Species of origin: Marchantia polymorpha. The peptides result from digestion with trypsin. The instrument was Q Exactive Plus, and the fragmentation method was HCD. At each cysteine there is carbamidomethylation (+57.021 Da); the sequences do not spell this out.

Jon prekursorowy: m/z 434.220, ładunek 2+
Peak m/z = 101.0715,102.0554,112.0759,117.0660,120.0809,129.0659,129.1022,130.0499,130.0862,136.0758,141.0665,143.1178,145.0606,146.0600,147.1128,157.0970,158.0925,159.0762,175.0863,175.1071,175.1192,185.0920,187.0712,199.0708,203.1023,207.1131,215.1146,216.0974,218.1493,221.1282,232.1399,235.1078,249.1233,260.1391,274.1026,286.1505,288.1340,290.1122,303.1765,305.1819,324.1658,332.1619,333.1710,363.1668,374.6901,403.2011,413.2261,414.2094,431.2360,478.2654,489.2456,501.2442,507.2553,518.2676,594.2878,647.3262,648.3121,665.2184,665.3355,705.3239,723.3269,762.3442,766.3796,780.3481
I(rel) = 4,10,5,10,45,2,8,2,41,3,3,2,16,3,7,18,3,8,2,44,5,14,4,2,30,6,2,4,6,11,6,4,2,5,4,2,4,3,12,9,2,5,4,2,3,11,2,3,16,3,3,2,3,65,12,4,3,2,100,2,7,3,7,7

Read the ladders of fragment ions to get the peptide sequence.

At charge 2+, a precursor m/z of 434.220 gives a neutral mass of 866.425 Da.

y ions in order from the C-terminus, measured from water plus a proton (19.018):
y1 175.1192: +156.1014 = R
y2 232.1399: +57.0207 = G
y3 303.1765: +71.0366 = A
y4 431.2360: +128.0595 = Q
y5 518.2676: +87.0316 = S
y6 665.3355: +147.0679 = F
y7 766.3796: +101.0441 = T
Beyond the last y ion, up to the whole peptide (MH+): 101.05 = T

Peptide match TTFSQAGR; calc. mass 866.425 Da.

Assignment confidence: 99%
Assignments: 665.3355 -> y6, 518.2676 -> y5, 120.0809 -> imm. F, 175.1071 -> a2, 203.1023 -> b2, 431.2360 -> y4, 185.0920 -> b2-H2O, 303.1765 -> y3, 221.1282 -> internal-TF-CO, 766.3796 -> y7, 232.1399 -> y2, 207.1131 -> internal-FS-CO, 332.1619 -> b3-H2O, 175.1192 -> y1, 235.1078 -> internal-FS, 333.1710 -> y6++, 101.0715 -> imm. Q, 647.3262 -> y6-H2O, 216.0974 -> internal-SQ, 648.3121 -> y6-NH3, 414.2094 -> y4-NH3, 374.6901 -> y7-H2O++, 158.0925 -> y1-NH3, 249.1233 -> internal-TF, 501.2442 -> y5-NH3, 324.1658 -> y6-H2O++, 286.1505 -> y3-NH3, 129.0659 -> internal-AG, 363.1668 -> internal-FSQ, 215.1146 -> y2-NH3, 413.2261 -> y4-H2O